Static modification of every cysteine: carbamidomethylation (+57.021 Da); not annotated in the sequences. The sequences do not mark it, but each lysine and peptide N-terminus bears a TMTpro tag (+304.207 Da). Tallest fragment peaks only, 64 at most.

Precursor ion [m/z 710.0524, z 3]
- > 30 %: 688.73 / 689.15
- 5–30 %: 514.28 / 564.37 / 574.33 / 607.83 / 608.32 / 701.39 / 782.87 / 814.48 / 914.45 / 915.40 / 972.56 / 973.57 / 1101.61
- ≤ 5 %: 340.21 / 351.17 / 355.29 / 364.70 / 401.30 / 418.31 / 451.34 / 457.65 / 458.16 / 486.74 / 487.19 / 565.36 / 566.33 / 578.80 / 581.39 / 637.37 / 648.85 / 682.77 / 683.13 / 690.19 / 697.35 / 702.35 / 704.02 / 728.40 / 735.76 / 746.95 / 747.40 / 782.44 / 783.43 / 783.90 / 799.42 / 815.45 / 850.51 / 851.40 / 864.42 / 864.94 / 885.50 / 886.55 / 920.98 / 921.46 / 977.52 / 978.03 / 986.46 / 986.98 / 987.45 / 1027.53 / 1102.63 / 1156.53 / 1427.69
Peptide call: IYM(+15.99)ADLESALHYILR (firm)
Elemental formula: C91[13C]7H155N21[15N]2O27S
Theoretical neutral mass: 2127.1359 Da
Bonds covered: 14 of 14
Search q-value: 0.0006
Measured neutral mass: 2127.135 Da
Residues whose order the peaks leave open: none
Ion assignments:
mz,ion
914.45,b5
701.39,y5
564.37,y4
972.56,y8
814.48,y6
915.40,b5 M+1
607.83,y10^2
782.87,b11^2
973.57,y8 M+1
1101.61,y9
581.39,b2
702.35,y5 M+1
486.74,y8^2
815.45,y6 M+1
885.50,y7
565.36,y4 M+1
648.85,b9-H2O^2
1102.63,y9 M+1
418.31,b1
864.42,b12^2
977.52,b14^2
728.40,b3
920.98,b13^2
578.80,b7^2
1156.53,b7
1027.53,b6
799.42,b4
401.30,y3
351.17,y5^2
1427.69,b10
886.55,y7 M+1

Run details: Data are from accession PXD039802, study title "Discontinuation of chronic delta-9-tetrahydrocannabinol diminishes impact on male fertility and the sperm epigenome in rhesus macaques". The sample under study is from Macaca mulatta. Seminal fluid proteins digested on S-Trap micro with trypsin, labelled with TMTpro 18-plex in two plexes with pooled references; 2D reversed-phase fractionation (20 fractions), 140-min LC, Orbitrap Fusion SPS-MS3. The sample: run type: fraction series; material: seminal fluid; mixed conditions: pre-THC, moderate THC, heavy THC and post-discontinuation samples plus pooled reference. Protein cleavage by trypsin. The mass spectrometer used for acquisition was Orbitrap Fusion. Fragments were measured at unit resolution, so match them within 0.5 m/z.